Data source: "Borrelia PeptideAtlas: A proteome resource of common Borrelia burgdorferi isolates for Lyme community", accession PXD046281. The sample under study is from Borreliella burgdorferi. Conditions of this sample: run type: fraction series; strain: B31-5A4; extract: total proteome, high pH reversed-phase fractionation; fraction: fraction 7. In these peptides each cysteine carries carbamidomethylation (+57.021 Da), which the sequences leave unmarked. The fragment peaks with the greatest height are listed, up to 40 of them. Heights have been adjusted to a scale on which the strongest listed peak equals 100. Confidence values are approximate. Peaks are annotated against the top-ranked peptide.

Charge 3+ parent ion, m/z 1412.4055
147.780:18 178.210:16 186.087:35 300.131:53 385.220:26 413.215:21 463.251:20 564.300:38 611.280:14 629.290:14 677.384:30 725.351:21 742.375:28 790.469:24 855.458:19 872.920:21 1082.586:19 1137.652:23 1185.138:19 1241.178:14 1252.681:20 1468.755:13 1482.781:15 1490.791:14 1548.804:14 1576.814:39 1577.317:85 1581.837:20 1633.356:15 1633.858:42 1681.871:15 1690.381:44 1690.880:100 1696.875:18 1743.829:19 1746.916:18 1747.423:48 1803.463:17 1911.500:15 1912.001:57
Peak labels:
b2 186.087
b3 300.131
a4 385.220
b4 413.215
y5 463.251
y6 564.300
b6-H2O 611.280
b6 629.290
y7 677.384
b7-NH3 725.351
b7 742.375
y8 790.469
b8 855.458
b10 1082.586
y11 1137.652
y23 2+ 1241.178
y12 1252.681
y14 1468.755
y27 2+ 1490.791
y29 2+ 1576.814
y29 2+ M+1 1577.317
y15 1581.837
y30 2+ 1633.356
y30 2+ M+1 1633.858
y31-NH3 2+ 1681.871
y31 2+ 1690.381
y31 2+ M+1 1690.880
y16 1696.875
y32 2+ 1746.916
y32 2+ M+1 1747.423
y33 2+ 1803.463
y35 2+ 1911.500
y18 1912.001
Top candidate: GQNISELINLGDQEEILTIKNSKDLTDDAYLLLTTASGK selected as M+1 (good)
Calculated monoisotopic mass: 4233.1904 Da
Explained intensity: 89%
Bonds covered: 20 of 38
Residues the ladder does not order: G1-Q2, S5-E6, G11-D12, Q13-I16, L17-N21, S22-K23, T26-D27, A29-L31, T35-K39